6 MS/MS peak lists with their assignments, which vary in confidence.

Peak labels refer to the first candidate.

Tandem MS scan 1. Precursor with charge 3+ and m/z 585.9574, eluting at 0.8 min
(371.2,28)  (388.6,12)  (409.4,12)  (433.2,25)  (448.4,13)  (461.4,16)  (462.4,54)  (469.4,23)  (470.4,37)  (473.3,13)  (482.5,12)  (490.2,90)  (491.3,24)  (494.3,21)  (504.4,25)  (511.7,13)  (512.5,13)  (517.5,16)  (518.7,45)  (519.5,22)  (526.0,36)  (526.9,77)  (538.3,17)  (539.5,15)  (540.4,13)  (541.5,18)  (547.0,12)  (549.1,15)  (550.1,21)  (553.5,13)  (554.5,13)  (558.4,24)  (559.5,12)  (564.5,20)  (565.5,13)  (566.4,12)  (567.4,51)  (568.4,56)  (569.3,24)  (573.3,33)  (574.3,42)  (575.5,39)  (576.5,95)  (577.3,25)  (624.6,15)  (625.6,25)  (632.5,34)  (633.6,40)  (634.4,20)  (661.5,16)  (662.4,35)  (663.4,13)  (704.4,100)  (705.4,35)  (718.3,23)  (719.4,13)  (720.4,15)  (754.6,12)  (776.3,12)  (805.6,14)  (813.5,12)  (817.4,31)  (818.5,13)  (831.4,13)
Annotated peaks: -
Peptide call: no reliable match
Measured neutral mass: 1754.850 Da

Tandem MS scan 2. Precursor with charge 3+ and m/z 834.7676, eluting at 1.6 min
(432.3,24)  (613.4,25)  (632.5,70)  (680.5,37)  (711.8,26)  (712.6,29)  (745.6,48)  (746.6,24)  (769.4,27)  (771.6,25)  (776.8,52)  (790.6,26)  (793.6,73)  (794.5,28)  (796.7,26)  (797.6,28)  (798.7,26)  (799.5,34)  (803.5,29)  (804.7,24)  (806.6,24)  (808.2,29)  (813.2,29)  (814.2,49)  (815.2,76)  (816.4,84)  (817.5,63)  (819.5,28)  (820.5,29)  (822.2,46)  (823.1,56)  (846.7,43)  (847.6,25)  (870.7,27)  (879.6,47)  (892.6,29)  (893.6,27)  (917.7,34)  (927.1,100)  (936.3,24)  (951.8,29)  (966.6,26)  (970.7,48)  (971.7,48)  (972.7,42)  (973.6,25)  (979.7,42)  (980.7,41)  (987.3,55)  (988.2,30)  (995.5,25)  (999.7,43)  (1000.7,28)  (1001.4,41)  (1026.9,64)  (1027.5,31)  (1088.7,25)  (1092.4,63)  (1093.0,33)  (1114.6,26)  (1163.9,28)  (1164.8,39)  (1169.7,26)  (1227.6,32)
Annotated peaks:
- 432.3: y4+
- 632.5: y6+ +SI
- 745.6: y7+ +L
- 846.7: y8+ +T
- 917.7: y9+ +A
- 995.5: y19++
- 613.4: b6+
- 799.5: b8+ +DA
- 1001.4: b10+ +SD
- 1114.6: b11+ +L
- 1227.6: b12+ +I
- 793.6: b15++ +END
- 879.6: b17++ +AT
- 936.3: b18++ +L
- 979.7: b19++ +S
- 1093.0: b21++ +II
- 870.7: b17-H2O++
- 970.7: b19-H2O++
- 1169.7: b23-H2O++
- 746.6: y7+ isotope
- 847.6: y8+ isotope
Peptide call: VN[Deamidated]GELVDASDLIENDATLSIITAK
Match confidence: likely, 75%
Measured neutral mass: 2501.281 Da

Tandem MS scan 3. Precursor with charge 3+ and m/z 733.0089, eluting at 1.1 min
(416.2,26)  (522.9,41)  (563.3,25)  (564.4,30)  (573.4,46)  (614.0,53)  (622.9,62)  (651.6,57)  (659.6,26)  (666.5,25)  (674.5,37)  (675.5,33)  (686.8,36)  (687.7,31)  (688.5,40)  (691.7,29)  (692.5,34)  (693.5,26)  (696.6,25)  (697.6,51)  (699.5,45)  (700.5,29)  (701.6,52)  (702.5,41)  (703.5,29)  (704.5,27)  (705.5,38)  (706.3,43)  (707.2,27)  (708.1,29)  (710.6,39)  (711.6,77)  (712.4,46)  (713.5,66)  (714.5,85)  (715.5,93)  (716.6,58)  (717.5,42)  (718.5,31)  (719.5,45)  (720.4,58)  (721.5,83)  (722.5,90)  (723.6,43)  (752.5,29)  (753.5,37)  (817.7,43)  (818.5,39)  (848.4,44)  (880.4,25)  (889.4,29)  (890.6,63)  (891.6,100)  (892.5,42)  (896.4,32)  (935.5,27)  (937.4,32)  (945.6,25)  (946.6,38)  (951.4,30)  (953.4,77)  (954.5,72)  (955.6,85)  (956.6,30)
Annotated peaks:
- 896.4: y6+
- 953.4: y7+ +G
- 753.5: y12++
- 891.6: y14++ +FE
- 955.6: y15++ +Q
- 416.2: b4+
- 563.3: b5+ +F
- 848.4: b7+ +ER
- 945.6: b8+ +P
- 522.9: b9++ +V
- 573.4: b10++ +T
- 622.9: b11++ +V
- 651.6: b12++ +G
- 935.5: y7-H2O+
- 666.5: y11-H2O++
Peptide call: TGEQFERPVTVGYM[Dioxidation]YM[Oxidation]LK
Match confidence: likely, 80%
Measured neutral mass: 2196.005 Da

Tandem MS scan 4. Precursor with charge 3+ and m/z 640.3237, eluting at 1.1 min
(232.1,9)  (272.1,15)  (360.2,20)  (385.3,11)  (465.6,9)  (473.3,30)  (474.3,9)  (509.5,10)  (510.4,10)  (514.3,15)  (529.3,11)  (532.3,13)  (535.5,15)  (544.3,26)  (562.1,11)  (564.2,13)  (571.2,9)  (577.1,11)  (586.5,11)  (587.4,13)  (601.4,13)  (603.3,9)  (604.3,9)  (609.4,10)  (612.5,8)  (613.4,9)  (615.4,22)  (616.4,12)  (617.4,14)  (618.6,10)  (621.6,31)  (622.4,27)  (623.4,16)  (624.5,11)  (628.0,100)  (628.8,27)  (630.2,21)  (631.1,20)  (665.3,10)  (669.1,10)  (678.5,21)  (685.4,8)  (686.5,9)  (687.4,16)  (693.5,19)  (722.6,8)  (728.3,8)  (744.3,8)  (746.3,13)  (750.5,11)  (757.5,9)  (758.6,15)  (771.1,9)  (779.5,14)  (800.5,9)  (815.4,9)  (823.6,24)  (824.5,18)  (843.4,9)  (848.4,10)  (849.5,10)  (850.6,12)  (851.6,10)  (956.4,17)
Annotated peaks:
- 665.3: y5+
- 850.6: y7+ +GQ
- 587.4: y10++ +PIL
- 272.1: b3+ +VAT
- 617.4: b6+ +TDE
- 746.3: b7+ +E
- 843.4: b8+ +P
- 956.4: b9+ +I
- 535.5: b10++ +L
- 628.0: b12++ +GQ
- 678.5: b13++ +T
- 473.3: y8-H2O++
- 564.2: y4+ or b11++
Peptide call: VATTDEEPILGQTYLP[Oxidation]R
Match confidence: long shot, 30%
Measured neutral mass: 1917.949 Da

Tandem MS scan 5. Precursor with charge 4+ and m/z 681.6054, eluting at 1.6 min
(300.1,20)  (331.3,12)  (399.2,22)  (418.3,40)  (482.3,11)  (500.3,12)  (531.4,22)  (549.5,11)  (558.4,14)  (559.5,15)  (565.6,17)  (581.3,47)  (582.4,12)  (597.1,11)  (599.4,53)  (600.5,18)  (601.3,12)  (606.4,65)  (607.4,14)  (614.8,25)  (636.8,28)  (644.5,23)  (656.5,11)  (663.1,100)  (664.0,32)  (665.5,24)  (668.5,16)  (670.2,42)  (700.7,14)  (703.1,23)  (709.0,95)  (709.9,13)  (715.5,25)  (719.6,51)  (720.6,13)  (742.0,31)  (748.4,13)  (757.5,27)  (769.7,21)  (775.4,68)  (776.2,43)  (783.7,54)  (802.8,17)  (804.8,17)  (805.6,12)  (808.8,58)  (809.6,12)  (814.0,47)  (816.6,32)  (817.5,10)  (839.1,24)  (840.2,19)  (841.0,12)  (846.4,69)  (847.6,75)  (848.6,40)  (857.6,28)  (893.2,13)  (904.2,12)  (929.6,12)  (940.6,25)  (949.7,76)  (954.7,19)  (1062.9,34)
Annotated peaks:
- 846.4: y7+
- 549.5: y9++ +NH
- 1062.9: y18++
- 808.8: y21+++ +VTV
- 300.1: b3+ +GEL
- 399.2: b4+ +V
- 500.3: b5+ +T
- 599.4: b6+ +V
- 814.0: b15++
- 482.3: b5-H2O+
- 600.5: b6+ isotope
Peptide call: GELVTVSETLQQILDNHNYPP[Oxidation]LVK
Match confidence: long shot, 35%
Also possible: GELVTVSETLQQILDNHNYP[Oxidation]PLVK [long shot, 30%]; GELVTVSETLQQILDNH[Oxidation]NYPPLVK [long shot, 5%]
Measured neutral mass: 2722.392 Da

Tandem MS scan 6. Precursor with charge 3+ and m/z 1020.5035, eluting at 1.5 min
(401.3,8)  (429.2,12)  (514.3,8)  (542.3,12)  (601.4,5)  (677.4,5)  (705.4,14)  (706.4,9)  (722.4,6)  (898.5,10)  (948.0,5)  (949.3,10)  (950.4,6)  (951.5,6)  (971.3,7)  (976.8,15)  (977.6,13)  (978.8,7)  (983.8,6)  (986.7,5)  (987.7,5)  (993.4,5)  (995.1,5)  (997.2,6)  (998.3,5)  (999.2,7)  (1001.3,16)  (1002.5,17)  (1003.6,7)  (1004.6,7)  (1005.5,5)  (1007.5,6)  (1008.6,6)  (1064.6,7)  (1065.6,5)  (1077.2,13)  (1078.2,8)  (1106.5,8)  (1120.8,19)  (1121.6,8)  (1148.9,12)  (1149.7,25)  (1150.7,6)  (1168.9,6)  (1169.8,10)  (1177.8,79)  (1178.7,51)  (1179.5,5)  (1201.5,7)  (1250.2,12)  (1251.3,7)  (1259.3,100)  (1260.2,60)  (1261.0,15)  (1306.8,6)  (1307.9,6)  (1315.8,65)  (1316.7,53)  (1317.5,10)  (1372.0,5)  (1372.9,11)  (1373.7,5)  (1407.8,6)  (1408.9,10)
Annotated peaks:
- 722.4: y6+
- 949.3: y8+ +QV
- 1064.6: y9+ +D
- 1201.5: y10+ +H
- 601.4: y10++
- 976.8: y17++
- 1077.2: y19++ +EA
- 1120.8: y20++ +S
- 1148.9: y21++ +G
- 1177.8: y22++ +G
- 1259.3: y23++ +Y
- 1315.8: y24++ +I
- 1407.8: y26++ +AI
- 429.2: b4+
- 542.3: b5+ +I
- 705.4: b6+ +Y
- 1106.5: b11+
- 1250.2: y23-H2O++
- 514.3: a5+
- 677.4: a6+
- 1007.5: a10+
- 950.4: y8+ isotope
- 1065.6: y9+ isotope
Peptide call: FPAIIYGGSEAPIAIELDHDQVMNMQAK picked at isotope +1
Match confidence: very likely, 90%
Molecular formula: C136H212N34O42S2
Measured neutral mass: 3058.489 Da (M+1 peak)

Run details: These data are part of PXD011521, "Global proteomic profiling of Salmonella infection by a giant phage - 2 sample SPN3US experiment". The protein sample was treated with trypsin for digestion. Acquisition was done on LTQ Orbitrap Velos. Expect fragment mass errors of up to 0.5 m/z.